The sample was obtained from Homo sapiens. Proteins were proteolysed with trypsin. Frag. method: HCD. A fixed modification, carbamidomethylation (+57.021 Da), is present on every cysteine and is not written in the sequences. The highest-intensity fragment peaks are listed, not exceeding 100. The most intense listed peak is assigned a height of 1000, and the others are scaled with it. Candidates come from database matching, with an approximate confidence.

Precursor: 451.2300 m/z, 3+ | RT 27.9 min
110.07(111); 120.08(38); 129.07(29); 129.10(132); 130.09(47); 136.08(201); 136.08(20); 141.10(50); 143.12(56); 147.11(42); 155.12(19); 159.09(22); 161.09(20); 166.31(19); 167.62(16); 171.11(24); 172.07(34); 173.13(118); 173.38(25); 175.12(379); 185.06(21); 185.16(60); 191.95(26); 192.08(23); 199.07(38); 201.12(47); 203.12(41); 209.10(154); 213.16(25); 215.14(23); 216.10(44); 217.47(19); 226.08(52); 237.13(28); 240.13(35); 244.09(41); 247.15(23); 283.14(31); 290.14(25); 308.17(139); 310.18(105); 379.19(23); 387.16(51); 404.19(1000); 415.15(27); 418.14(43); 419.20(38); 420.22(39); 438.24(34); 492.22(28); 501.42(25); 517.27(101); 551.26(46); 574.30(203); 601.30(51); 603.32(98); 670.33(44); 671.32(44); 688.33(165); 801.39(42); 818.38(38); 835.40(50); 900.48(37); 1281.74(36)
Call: NEAHVLNGINDR, 0.90
Mods: none
Molecular formula: C55H90N20O20
What each peak is: immonium H at 110.07 | internal-GI-CO at 143.12 | internal-GI at 171.11 | internal-NG at 172.07 | y1+ at 175.12 | internal-VL-CO at 185.16 | internal-AH at 209.10 | internal-VL at 213.16 | a2+ at 216.10 | b2-H2O+ at 226.08 | internal-HV at 237.13 | b2+ at 244.09 | y2+ at 290.14 | internal-AHV at 308.17 | y3-NH3+ at 387.16 | y3+ at 404.19 | y4+ at 517.27 | b5+ at 551.26 | y5+ at 574.30 | y6-H2O+ at 670.33 | y6-NH3+ at 671.32 | y6+ at 688.33 | b8-NH3+ at 818.38 | b8+ at 835.40 | y8+ at 900.48